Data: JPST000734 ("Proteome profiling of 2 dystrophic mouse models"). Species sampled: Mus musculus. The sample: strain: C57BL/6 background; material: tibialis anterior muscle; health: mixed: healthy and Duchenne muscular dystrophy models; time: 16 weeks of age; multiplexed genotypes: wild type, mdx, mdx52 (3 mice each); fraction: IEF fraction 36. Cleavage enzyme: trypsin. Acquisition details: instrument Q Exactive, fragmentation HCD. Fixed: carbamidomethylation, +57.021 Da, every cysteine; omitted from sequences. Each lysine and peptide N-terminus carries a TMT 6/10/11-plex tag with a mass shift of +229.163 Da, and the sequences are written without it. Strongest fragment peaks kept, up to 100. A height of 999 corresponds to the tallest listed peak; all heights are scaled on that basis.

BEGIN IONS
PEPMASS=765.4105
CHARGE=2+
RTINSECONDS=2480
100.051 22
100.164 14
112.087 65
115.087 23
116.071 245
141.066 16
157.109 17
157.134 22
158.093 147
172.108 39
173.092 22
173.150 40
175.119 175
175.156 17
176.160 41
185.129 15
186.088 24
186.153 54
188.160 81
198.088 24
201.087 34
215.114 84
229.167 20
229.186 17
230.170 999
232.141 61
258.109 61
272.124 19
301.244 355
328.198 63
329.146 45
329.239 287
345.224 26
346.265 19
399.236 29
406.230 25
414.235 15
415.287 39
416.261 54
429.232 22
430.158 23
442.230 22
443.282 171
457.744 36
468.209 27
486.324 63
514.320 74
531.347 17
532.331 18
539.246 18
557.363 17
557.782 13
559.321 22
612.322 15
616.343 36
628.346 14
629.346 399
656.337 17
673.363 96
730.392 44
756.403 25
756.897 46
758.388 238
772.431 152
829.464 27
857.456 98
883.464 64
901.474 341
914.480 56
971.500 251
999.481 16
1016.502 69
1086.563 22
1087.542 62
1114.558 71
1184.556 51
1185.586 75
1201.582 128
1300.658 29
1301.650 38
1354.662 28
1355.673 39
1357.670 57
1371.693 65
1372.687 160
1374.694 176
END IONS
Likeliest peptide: VNADEVGGE[Methyl]ALGR
Certainty: 90%
Elemental formula: C61[13C]4H109N18[15N]O23 | Mass error: +1.1 ppm | Measured neutral mass: 1528.806 Da | Residues whose order the peaks leave open: none
Peak labels:
m/z 112.09: imm R-17
m/z 157.11: y1-18
m/z 157.13: int AL-28
m/z 158.09: y1-17
m/z 173.09: int GE[Methyl]-28
m/z 175.12: y1
m/z 185.13: int AL
m/z 186.09: int NA
m/z 201.09: int GE[Methyl]
m/z 215.11: y2-17
m/z 230.17: cleaved tag
m/z 232.14: y2
m/z 258.11: int GGE[Methyl]
m/z 272.12: int GE[Methyl]A
m/z 301.24: a1
m/z 328.20: y3-17
m/z 329.15: int GGE[Methyl]A
m/z 329.24: b1
m/z 345.22: y3
m/z 399.24: y4-17
m/z 415.29: a2
m/z 416.26: y4
m/z 430.16: int NADE
m/z 443.28: b2
m/z 486.32: a3
m/z 514.32: b3
m/z 559.32: y5
m/z 612.32: b4-17
m/z 616.34: y6
m/z 629.35: b4
m/z 656.34: y7-17
m/z 673.36: y7
m/z 730.39: a5
m/z 756.40: precursor-18^2+
m/z 756.90: precursor-17^2+
m/z 758.39: b5
m/z 772.43: y8
m/z 829.46: a6
m/z 857.46: b6
m/z 883.46: y9-18
m/z 901.47: y9
m/z 914.48: b7
m/z 971.50: b8
m/z 999.48: y10-17
m/z 1016.50: y10
m/z 1086.56: a9
m/z 1087.54: y11
m/z 1114.56: b9
m/z 1184.56: y12-17
m/z 1185.59: b10
m/z 1201.58: y12